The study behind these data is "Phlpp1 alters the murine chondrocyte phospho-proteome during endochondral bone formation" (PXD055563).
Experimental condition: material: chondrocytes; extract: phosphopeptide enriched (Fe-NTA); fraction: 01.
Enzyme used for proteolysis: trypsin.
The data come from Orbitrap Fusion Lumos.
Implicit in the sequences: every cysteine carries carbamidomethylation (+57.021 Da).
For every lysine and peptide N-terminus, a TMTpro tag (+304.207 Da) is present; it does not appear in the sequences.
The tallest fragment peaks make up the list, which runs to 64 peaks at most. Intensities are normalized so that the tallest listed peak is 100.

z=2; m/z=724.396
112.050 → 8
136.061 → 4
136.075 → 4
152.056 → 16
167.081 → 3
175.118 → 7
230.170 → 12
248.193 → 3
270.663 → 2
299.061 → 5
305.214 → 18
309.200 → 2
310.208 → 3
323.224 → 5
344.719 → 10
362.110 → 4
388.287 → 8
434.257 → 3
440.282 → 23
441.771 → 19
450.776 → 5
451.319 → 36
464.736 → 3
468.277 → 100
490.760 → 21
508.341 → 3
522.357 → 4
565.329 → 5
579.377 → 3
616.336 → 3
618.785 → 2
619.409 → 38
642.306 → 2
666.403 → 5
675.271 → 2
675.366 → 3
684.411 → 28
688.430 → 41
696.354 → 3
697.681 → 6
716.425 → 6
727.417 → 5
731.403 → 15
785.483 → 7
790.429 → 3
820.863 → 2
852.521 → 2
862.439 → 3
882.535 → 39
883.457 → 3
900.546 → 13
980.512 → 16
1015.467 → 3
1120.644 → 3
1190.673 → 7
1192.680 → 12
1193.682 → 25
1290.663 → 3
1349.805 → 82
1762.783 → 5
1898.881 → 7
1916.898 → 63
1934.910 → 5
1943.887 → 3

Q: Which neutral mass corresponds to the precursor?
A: Take the m/z, subtract 1.00728, multiply what remains by 2, and you get 1446.777 Da.

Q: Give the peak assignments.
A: 468.28 [b1] | 688.43 [y4-H3PO4] | 882.54 [y6-H3PO4] | 619.41 [y3] | 451.32 [y1] | 440.28 [a1] | 490.76 [y6++] | 441.77 [y6-H3PO4++] | 305.21 [tag ion] | 980.51 [y6] | 731.40 [b4-H3PO4] | 344.72 [y4-H3PO4++] | 785.48 [y5-H3PO4] | 565.33 [b2] | 362.11 [int(PPS[Phospho])] | 136.08 [immonium Y] | 522.36 [y2] | 883.46 [y5]

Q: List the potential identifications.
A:
1. YPPS[Phospho]PAK: secure

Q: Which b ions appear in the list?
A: b1 and b2.

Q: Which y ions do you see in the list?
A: y1, y2, y3, y5 and y6.